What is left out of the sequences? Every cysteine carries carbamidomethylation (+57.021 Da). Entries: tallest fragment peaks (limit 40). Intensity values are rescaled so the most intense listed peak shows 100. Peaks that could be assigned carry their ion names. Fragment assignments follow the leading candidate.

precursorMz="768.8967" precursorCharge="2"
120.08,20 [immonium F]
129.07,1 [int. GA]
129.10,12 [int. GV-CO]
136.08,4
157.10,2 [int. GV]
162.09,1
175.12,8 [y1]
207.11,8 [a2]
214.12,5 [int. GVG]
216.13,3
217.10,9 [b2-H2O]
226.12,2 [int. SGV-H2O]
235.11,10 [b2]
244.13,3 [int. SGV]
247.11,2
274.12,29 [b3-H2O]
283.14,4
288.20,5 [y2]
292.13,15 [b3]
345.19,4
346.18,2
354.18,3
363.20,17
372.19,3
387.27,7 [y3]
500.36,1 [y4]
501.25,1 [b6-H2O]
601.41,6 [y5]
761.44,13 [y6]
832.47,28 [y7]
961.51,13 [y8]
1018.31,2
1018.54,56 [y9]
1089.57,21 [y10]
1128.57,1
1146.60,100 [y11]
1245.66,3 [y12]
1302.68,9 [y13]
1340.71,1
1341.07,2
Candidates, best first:
1. FSGVGAGEACTIVLR [99%]
PTMs: only the fixed ones
Precursor mass error: +1.5 ppm
Explained intensity: 89%
Backbone bonds with an ion: 13 of 14
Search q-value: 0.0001
From protein: CCT-beta (BJF96_g10268, A0A2J8BNP5)
Location: 359-373
Taxon: Verticillium dahliae
Observed mass: 1535.779 Da

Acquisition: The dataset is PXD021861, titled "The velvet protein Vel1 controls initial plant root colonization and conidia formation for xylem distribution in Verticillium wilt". The sample originates from Verticillium dahliae JR2. The sample: strain: JR2; material: mycelium; medium: potato dextrose medium; time: 72 h growth; extract: GFP-Trap affinity pull-down. Proteins were proteolysed with trypsin. Data were collected on Q Exactive HF. The peak lists were processed by MaxQuant, which moves fragments of known charge to their 1+ m/z.